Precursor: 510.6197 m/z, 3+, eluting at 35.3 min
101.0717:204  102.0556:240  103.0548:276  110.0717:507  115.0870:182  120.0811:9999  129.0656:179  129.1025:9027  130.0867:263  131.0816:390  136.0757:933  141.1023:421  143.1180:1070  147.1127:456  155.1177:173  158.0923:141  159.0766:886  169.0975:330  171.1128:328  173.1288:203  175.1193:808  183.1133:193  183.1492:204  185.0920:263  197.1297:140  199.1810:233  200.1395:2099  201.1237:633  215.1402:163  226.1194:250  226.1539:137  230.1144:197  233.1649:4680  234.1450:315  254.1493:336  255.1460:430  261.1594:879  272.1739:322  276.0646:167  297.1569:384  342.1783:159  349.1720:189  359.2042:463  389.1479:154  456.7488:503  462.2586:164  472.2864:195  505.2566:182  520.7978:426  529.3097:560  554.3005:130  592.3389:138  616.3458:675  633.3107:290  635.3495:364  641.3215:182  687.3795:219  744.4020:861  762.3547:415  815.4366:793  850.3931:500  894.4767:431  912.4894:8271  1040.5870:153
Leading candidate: FLSAAKPAGASGLSPR [99%]
Molecular formula: C68H112N20O20 | Monoisotopic mass: 1528.8362 Da | Explained intensity: 71% | Backbone bonds with an ion: 12 of 15 | From protein: Nuclear factor of activated T-cells, cytoplasmic 2 (NFATC2, Q13469) | Protein positions: 97-112 | Taxon: Homo sapiens | Precursor neutral mass: 1528.837 Da
Fragment assignments:
ion	m/z
imm F	120.0811
y10	912.4894
a2	233.1649
int(AK)	200.1395
int(GL-28)	143.1180
int(SA)	159.0766
b2	261.1594
y8	744.4020
y1	175.1193
y9	815.4366
y6	616.3458
int(LS)	201.1237
y5	529.3097
y10(2+)	456.7488
y3	359.2042
y10-18	894.4767
y2-17	255.1460
y11(2+)	520.7978
int(PA-28)	141.1023
int(SA-28)	131.0816
int(PAGA)	297.1569
y14(2+)	635.3495
int(PA)	169.0975
int(GL)	171.1128
y2	272.1739
int(SP)	185.0920
int(PAG)	226.1194
y7	687.3795
int(AG-28)	101.0717
int(LS-28)	173.1288
int(SAA)	230.1144
y4	472.2864
int(LS-18)	183.1133
int(AG)	129.0656
y3-17	342.1783
y11	1040.5870
y1-17	158.0923
int(KP)	226.1539

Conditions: Sample from Homo sapiens. The sample: material: peripheral blood mononuclear cells; treatment: untreated control; extract: cytoplasmic proteins; method: LC-MS/MS, Q Exactive. Proteins were digested with trypsin. Method used for fragmentation: HCD.